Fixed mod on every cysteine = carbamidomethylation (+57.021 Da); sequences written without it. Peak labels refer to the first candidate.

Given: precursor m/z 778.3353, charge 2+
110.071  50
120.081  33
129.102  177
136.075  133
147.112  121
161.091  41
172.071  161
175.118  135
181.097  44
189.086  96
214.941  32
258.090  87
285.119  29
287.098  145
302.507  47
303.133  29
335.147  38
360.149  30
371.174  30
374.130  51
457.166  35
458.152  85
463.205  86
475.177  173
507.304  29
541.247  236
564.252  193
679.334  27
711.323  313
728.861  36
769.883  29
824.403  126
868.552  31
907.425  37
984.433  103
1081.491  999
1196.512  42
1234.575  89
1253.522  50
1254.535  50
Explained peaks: 175.118 = y1 +R | 335.147 = y2 +C | 463.205 = y3 +Q | 564.252 = y4 +T | 711.323 = y5 +F | 824.403 = y6 +L | 984.433 = y7 +C | 1081.491 = y8 +P | 541.247 = y8^2+ | 1196.512 = y9 +D | 1253.522 = y10 +G | 189.086 = b2 +TS | 360.149 = b4 +NG | 475.177 = b5 +D | 285.119 = b3-18 | 457.166 = b5-18 | 458.152 = b5-17 | 161.091 = a2 | 172.071 = int. NG | 258.090 = int. PC | 287.098 = int. NGD | 371.174 = int. PCL | 374.130 = int. SNGD | 120.081 = immonium F | 1254.535 = y10 isotope
Matches:
1. TSNGDPCLFTQCR (99%)
Modifications: only the fixed ones; Elemental formula: C62H98N20O23S2; Error: +0.3 ppm; Share of listed intensity explained: 79%; Taxon: Nasonia vitripennis; Observed mass: 1554.656 Da; Residues whose order the peaks leave open: T1-S2

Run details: The sample was taken from Nasonia vitripennis. The protein sample was treated with trypsin for digestion. Data were collected on Q Exactive HF.